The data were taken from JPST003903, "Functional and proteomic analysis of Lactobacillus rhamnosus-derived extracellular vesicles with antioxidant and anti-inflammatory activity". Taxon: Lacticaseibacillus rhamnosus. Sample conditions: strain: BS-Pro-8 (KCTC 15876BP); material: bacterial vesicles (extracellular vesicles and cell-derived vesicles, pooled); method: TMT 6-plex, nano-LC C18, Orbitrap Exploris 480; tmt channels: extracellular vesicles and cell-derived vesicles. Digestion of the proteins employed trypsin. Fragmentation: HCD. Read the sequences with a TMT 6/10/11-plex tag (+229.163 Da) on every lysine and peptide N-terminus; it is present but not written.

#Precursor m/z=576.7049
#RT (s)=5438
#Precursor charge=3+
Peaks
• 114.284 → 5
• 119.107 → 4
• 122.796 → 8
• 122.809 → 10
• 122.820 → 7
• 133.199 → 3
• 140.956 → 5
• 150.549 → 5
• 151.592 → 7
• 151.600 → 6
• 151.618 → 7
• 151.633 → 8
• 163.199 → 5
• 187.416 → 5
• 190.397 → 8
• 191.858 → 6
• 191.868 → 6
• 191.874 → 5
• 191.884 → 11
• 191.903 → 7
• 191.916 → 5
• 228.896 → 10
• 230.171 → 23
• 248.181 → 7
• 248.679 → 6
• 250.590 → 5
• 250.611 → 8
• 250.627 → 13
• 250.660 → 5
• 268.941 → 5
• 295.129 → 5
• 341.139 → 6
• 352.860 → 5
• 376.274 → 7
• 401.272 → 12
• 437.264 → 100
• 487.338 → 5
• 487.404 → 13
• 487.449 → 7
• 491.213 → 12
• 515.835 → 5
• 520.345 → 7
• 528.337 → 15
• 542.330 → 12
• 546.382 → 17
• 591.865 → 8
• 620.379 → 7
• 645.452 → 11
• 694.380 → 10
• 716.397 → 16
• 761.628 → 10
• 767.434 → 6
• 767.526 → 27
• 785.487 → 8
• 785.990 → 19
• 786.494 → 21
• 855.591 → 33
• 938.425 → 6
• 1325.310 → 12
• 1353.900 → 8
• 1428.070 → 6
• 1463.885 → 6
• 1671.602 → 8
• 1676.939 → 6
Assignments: 230.17: tag ion, 376.27: y1, 437.26: b4(2+), 542.33: b6(2+), 546.38: y3, 591.87: b7(2+), 620.38: b8(2+), 645.45: y4, 855.59: y6
Best match: GKNDPLVGLK, probable
Mass error: +0.9 ppm; Explained intensity: 32%; Species: Lacticaseibacillus rhamnosus; Precursor neutral mass: 1727.093 Da; Order taken from the database: G1-D4, P5-L6